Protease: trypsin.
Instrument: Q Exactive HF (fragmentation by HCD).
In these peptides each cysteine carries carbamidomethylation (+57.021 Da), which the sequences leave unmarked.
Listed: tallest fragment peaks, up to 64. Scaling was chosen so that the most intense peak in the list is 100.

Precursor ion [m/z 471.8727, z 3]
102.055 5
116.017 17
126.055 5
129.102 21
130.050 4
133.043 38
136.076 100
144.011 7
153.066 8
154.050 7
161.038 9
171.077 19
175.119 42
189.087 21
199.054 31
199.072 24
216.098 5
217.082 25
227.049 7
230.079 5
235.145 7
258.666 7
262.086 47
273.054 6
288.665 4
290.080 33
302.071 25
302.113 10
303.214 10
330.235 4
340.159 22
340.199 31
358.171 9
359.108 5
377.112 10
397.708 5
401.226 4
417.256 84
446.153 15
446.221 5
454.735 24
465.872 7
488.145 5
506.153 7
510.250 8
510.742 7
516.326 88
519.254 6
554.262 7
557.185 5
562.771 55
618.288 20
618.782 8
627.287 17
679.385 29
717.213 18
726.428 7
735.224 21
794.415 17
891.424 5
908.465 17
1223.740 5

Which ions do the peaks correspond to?
102.055,Imm-E
133.043,a1
136.076,Imm-Y
175.119,y1
189.087,internal ES-CO
199.072,internal ES-H2O
217.082,internal ES
230.079,internal ND
258.666,y4++
262.086,a2
290.080,b2
303.214,y2
340.199,y5++
377.112,b3
397.708,y6++
417.256,y3
446.153,internal SEND
446.221,y7-NH3++
454.735,y7++
465.872,p-H2O+++
488.145,b4-H2O
506.153,b4
510.250,y8-H2O++
510.742,y8-NH3++
516.326,y4
519.254,y8++
554.262,y9-NH3++
562.771,y9++
618.288,y10-H2O++
618.782,y10-NH3++
627.287,y10++
679.385,y5
717.213,b6-H2O
735.224,b6
794.415,y6
891.424,y7-NH3
908.465,y7

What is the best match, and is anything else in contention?
CESENDYVNKR
Probability correct: 99%

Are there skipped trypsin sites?
n = 1; after K10.